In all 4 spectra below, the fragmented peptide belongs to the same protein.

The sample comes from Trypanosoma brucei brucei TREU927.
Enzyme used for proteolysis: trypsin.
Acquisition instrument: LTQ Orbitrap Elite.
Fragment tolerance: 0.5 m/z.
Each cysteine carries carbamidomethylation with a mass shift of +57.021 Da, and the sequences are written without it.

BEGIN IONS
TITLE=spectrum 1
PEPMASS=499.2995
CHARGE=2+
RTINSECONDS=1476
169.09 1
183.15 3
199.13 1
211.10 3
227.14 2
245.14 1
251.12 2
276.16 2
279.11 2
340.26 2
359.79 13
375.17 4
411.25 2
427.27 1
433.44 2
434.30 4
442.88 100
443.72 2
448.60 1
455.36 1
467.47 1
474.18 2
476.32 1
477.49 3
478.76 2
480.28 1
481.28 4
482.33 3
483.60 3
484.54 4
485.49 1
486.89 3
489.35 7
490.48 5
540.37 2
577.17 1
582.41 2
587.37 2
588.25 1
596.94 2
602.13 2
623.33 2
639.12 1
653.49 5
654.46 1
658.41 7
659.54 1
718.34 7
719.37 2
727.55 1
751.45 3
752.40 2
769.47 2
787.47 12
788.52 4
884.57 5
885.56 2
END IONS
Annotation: 276.16 is y2 +EK, 375.17 is y3 +V, 587.37 is y5 +LV, 658.41 is y6 +A, 787.47 is y7 +E, 884.57 is y8 +P, 442.88 is y8++, 211.10 is b2 +LP, 340.26 is b3 +E, 183.15 is a2, 588.25 is y5 iso1, 659.54 is y6 iso1, 788.52 is y7 iso1, 885.56 is y8 iso1
Top candidate: LPEALVVEK
Chance of being right: 0.99
Alternative assignments: none in contention

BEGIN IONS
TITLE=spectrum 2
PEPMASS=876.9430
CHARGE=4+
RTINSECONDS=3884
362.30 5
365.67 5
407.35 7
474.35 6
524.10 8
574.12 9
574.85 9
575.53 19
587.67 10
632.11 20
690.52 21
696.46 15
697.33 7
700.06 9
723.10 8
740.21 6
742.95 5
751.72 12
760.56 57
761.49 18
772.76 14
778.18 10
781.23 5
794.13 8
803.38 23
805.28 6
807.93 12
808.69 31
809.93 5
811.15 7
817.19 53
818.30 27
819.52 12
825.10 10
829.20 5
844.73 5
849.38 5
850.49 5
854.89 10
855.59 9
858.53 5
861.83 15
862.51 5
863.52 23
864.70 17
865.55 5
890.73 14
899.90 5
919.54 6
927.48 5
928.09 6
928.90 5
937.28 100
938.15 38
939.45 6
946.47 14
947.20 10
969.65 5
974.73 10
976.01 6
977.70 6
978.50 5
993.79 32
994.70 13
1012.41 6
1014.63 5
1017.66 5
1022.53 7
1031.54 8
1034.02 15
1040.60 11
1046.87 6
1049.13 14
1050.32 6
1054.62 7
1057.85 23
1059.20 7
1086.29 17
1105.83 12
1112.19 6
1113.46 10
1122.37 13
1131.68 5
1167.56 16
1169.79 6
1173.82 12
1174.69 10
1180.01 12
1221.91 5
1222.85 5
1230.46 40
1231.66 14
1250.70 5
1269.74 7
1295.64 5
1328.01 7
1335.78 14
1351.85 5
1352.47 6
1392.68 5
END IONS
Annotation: 474.35 is y3 +LWR, 575.53 is y4 +T, 690.52 is y5 +D, 803.38 is y6 +L, 1173.82 is y9 +PCL, 587.67 is y9++, 723.10 is y11++ +RD, 937.28 is y15++, 993.79 is y16++ +I, 1057.85 is y17++ +Q, 1122.37 is y18++ +E, 1180.01 is y19++ +D, 1230.46 is y20++ +T, 890.73 is y22+++ +PL, 407.35 is b3 +LHR, 1046.87 is b9, 632.11 is b11++ +TD, 696.46 is b12++ +E, 760.56 is b13++ +Q, 817.19 is b14++ +I, 974.73 is b17++ +EEG, 1351.85 is b23++, 1174.69 is y9 iso1
Top candidate: LHRPNMSPLTDEQIEEGLRDPCLLDTLWR
Chance of being right: 0.99
Alternative assignments: none in contention

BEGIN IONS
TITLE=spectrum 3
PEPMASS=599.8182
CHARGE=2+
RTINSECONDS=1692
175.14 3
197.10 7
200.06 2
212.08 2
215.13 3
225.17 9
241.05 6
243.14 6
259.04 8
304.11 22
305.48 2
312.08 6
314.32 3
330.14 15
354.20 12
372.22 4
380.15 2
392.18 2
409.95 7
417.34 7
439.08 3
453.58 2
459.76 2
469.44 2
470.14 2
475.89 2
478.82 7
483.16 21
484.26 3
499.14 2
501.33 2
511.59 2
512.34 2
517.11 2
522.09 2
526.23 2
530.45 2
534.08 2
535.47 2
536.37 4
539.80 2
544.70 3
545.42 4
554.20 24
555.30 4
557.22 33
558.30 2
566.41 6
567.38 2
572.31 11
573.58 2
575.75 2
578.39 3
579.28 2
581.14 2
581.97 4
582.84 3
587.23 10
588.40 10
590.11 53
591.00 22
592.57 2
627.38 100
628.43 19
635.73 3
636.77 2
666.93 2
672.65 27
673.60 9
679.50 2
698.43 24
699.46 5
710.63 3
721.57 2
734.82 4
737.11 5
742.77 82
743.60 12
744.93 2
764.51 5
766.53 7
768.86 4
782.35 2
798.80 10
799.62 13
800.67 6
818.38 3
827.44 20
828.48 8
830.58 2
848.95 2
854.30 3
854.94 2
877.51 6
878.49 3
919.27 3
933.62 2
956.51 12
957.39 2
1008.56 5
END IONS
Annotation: 175.14 is y1 +R, 304.11 is y2 +E, 417.34 is y3 +I, 530.45 is y4 +L, 627.38 is y5 +P, 698.43 is y6 +A, 827.44 is y7 +E, 956.51 is y8 +E, 243.14 is b2 +EL, 372.22 is b3 +E, 501.33 is b4 +E, 572.31 is b5 +A, 782.35 is b7 +PL, 512.34 is y4-H2O, 225.17 is b2-H2O, 354.20 is b3-H2O, 483.16 is b4-H2O, 554.20 is b5-H2O, 877.51 is b8-H2O, 215.13 is a2, 484.26 is b4-H2O iso1, 555.30 is b5-H2O iso1, 628.43 is y5 iso1, 699.46 is y6 iso1, 828.48 is y7 iso1, 878.49 is b8-H2O iso1, 957.39 is y8 iso1
Top candidate: ELEEAPLIER
Chance of being right: 0.99
Alternative assignments: none in contention

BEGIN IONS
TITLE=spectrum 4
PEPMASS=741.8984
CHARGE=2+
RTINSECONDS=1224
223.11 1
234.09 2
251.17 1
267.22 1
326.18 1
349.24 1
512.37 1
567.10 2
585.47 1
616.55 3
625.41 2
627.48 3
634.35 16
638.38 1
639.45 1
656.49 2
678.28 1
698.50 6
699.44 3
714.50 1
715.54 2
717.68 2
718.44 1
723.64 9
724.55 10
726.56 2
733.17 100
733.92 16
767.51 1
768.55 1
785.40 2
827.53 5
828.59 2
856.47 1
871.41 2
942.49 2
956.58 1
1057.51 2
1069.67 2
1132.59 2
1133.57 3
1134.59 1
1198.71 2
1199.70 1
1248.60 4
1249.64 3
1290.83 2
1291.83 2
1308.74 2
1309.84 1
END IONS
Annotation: 627.48 is y5, 698.50 is y6 +A, 827.53 is y7 +E, 656.49 is b5, 785.40 is b6 +E, 856.47 is b7 +A, 1308.74 is b11, 733.17 is precursor-H2O++, 699.44 is y6 iso1, 828.59 is y7 iso1, 1309.84 is b11 iso1
Top candidate: QRELEEAPLIER
Chance of being right: 0.99
Alternative assignments: none in contention

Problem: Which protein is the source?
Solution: Ribosomal protein L11, putative (30M24.135, Q586R9).

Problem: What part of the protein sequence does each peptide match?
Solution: LPEALVVEK (26-34), QRELEEAPLIER (230-241), ELEEAPLIER (232-241), LHRPNMSPLTDEQIEEGLRDPCLLDTLWR (242-270).

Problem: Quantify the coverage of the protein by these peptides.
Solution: Coverage = 50/342 residues = 15%.